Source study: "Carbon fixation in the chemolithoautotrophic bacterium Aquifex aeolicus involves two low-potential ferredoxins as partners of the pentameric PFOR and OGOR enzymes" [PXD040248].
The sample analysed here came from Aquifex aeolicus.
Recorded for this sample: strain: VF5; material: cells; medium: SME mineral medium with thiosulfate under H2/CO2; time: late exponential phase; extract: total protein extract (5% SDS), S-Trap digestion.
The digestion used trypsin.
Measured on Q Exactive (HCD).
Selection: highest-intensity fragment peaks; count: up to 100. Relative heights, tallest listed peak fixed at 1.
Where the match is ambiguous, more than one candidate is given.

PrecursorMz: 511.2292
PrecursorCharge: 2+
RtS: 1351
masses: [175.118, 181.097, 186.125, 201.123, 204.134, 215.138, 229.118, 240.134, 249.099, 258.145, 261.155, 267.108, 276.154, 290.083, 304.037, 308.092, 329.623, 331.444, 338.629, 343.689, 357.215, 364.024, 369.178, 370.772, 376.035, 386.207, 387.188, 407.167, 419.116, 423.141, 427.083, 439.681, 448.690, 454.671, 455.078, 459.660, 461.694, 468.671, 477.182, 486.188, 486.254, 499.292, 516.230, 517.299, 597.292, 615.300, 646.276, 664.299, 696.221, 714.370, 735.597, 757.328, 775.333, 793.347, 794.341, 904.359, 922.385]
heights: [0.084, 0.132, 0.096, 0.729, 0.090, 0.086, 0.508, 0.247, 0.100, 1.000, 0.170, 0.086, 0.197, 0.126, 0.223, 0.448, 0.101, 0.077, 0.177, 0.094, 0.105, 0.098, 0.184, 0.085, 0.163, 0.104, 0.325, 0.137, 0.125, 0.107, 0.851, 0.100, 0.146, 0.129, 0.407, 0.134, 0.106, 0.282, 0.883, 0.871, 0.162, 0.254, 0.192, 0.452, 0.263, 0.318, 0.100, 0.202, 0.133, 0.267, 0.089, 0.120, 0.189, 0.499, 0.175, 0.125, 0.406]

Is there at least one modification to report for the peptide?
Yes, it carries carbamidomethylation on C7.

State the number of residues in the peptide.
The peptide has 8 residues.

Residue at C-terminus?
E, glutamate.

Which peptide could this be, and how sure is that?
#1 VEEKEVC(cam)E (99%)

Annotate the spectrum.
201.123 -> a2, 229.118 -> b2, 290.083 -> y2-H2O, 308.092 -> y2, 357.215 -> KEV internal, 369.178 -> EEK-H2O internal, 387.188 -> EEK internal, 407.167 -> y3, 461.694 -> y7^2, 486.254 -> b4, 516.230 -> EEKE internal, 597.292 -> b5-H2O, 615.300 -> b5, 646.276 -> y5-H2O, 664.299 -> y5, 714.370 -> b6, 775.333 -> y6-H2O, 793.347 -> y6, 904.359 -> y7-H2O, 922.385 -> y7

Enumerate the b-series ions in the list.
b2, b4, b5 and b6.

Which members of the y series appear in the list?
y2, y3, y5, y6 and y7.